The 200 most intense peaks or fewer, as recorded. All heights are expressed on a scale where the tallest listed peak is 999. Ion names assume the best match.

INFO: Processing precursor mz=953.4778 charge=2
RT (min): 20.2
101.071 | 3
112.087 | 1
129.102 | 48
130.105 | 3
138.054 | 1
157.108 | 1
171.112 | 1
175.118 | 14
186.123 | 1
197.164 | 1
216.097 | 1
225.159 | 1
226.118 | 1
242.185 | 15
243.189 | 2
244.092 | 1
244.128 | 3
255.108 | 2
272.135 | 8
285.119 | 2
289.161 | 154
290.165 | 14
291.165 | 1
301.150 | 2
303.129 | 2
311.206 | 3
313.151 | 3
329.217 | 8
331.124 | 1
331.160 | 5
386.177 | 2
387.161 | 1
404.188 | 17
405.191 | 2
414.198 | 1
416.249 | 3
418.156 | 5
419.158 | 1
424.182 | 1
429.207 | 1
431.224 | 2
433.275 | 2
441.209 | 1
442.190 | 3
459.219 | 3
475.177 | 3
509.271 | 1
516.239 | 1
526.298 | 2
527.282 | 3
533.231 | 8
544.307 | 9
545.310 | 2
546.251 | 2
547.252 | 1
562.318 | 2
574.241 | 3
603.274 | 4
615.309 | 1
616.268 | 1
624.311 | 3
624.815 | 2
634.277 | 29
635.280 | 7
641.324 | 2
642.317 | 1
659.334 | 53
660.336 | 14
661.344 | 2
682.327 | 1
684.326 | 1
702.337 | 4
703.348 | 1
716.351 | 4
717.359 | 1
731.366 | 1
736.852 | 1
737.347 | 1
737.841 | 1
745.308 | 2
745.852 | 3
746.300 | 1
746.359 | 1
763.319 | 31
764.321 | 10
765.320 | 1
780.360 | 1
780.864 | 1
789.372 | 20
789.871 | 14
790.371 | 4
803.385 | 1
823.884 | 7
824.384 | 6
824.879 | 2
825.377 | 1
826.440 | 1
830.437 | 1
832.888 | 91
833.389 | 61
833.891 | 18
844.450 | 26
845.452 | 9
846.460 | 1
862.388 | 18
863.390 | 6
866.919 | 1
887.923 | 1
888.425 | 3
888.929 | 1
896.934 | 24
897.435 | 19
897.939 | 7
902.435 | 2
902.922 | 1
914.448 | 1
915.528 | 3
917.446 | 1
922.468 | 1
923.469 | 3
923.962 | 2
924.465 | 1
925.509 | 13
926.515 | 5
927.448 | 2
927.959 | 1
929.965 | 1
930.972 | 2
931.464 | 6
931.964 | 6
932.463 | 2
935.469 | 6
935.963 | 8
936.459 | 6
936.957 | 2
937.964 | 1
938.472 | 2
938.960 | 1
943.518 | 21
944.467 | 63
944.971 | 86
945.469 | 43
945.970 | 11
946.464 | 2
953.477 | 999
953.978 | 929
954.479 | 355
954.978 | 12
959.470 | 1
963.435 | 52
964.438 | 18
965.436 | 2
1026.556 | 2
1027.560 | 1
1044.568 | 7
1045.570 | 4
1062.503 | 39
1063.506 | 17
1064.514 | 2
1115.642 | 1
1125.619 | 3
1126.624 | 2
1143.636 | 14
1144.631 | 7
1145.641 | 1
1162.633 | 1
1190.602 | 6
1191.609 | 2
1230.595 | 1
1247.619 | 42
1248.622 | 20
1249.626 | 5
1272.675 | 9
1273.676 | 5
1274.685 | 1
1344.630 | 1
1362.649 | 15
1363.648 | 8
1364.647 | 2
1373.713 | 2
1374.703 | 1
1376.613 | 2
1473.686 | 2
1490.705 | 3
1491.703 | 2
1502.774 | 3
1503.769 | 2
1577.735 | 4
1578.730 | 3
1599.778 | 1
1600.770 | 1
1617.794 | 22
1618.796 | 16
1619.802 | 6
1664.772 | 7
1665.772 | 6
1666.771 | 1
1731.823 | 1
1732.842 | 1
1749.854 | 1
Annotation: y1+ +R at 175.118; y2+ +N at 289.161; y3+ +D at 404.188; y4+ +E at 533.231; y5+ +T at 634.277; y6+ +E at 763.319; y7+ +V at 862.388; y8+ +T at 963.435; y9+ +V at 1062.503; y10+ +K at 1190.602; y11+ +G at 1247.619; y11++ at 624.311; y12+ +D at 1362.649; y13+ +Q at 1490.705; y13++ at 745.852; y14+ +S at 1577.735; y14++ at 789.372; y15+ +S at 1664.772; y15++ at 832.888; y16++ +K at 896.934; b2+ +IK at 242.185; b3+ +S at 329.217; b4+ +S at 416.249; b5+ +Q at 544.307; b6+ +D at 659.334; b7+ +G at 716.351; b8+ +K at 844.450; b9+ +V at 943.518; b10+ +T at 1044.568; b11+ +V at 1143.636; b12+ +E at 1272.675; b13+ +T at 1373.713; b14+ +E at 1502.774; b15+ +D at 1617.794; b16+ +N at 1731.823; y1-H2O+ at 157.108; y2-NH3+ at 272.135; y3-H2O+ at 386.177; y3-NH3+ at 387.161; y5-H2O+ at 616.268; y6-H2O+ at 745.308; y6-NH3+ at 746.300; y11-NH3+ at 1230.595; y11-H2O++ at 615.309; y12-H2O+ at 1344.630; y13-NH3+ at 1473.686; y13-H2O++ at 736.852; y14-H2O++ at 780.360; y14-NH3++ at 780.864; y15-H2O++ at 823.884; y16-H2O++ at 887.923; y16-NH3++ at 888.425; b2-NH3+ at 225.159; b3-H2O+ at 311.206; b5-H2O+ at 526.298; b5-NH3+ at 527.282; b6-H2O+ at 641.324; b8-H2O+ at 826.440; b9-H2O+ at 925.509; b10-H2O+ at 1026.556; b11-H2O+ at 1125.619; b15-H2O+ at 1599.778; b15-NH3+ at 1600.770; a9+ at 915.528; a11+ at 1115.642; precursor-H2O++ at 944.467; precursor-NH3++ at 944.971; precursor++ at 953.477; internal GK at 186.123; internal SQ at 216.097; internal QD at 244.092; internal SSQ-H2O at 285.119; internal DGK at 301.150; internal SSQ at 303.129; internal SQD at 331.124; internal SSQD at 418.156; internal QDGK at 429.207; internal KSSQ at 431.224; Imm-Q at 101.071; Imm-R-NH3 at 112.087; b2+ 13C at 243.189; y2+ 13C at 290.165; y2+ 13C2 at 291.165; y3+ 13C at 405.191; internal SSQD 13C at 419.158; b5+ 13C at 545.310; y11++ 13C at 624.815; y5+ 13C at 635.280; b6+ 13C at 660.336; b6+ 13C2 at 661.344; b7+ 13C at 717.359; y13-H2O++ 13C at 737.347; y13++ 13C at 746.359; y6+ 13C at 764.321; y6+ 13C2 at 765.320; y14++ 13C at 789.871; y14++ 13C2 at 790.371; y15-H2O++ 13C at 824.384; y15-H2O++ 13C2 at 824.879; y15-H2O++ 13C3 at 825.377; y15++ 13C at 833.389; y15++ 13C2 at 833.891; b8+ 13C at 845.452; b8+ 13C2 at 846.460; y7+ 13C at 863.390; y16-NH3++ 13C at 888.929; y16++ 13C at 897.435; y16++ 13C2 at 897.939; b9-H2O+ 13C at 926.515; precursor-NH3++ 13C at 945.469; precursor-NH3++ 13C2 at 945.970; precursor-NH3++ 13C3 at 946.464; precursor++ 13C at 953.978; precursor++ 13C2 at 954.479; precursor++ 13C3 at 954.978; y8+ 13C at 964.438; y8+ 13C2 at 965.436; b10-H2O+ 13C at 1027.560; b10+ 13C at 1045.570; y9+ 13C at 1063.506; y9+ 13C2 at 1064.514; b11-H2O+ 13C at 1126.624; b11+ 13C at 1144.631; b11+ 13C2 at 1145.641; y10+ 13C at 1191.609; y11+ 13C at 1248.622; y11+ 13C2 at 1249.626; b12+ 13C at 1273.676; b12+ 13C2 at 1274.685; y12+ 13C at 1363.648; y12+ 13C2 at 1364.647; y13+ 13C at 1491.703; b14+ 13C at 1503.769; y14+ 13C at 1578.730; b15+ 13C at 1618.796; b15+ 13C2 at 1619.802; y15+ 13C at 1665.772; y15+ 13C2 at 1666.771
Rank 1: IKSSQDGKVTVETEDNR
How sure: secure
Mods: none; Theoretical neutral mass: 1904.9439 Da; Explained intensity: 96%; Bond coverage: 16 of 16

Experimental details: Source organism: Homo sapiens. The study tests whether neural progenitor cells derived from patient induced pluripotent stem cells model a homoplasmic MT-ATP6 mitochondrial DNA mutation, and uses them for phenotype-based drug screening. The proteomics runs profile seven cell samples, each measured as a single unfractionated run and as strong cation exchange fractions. The peptides come from proteins digested with trypsin. The technique used to fragment the peptides was HCD.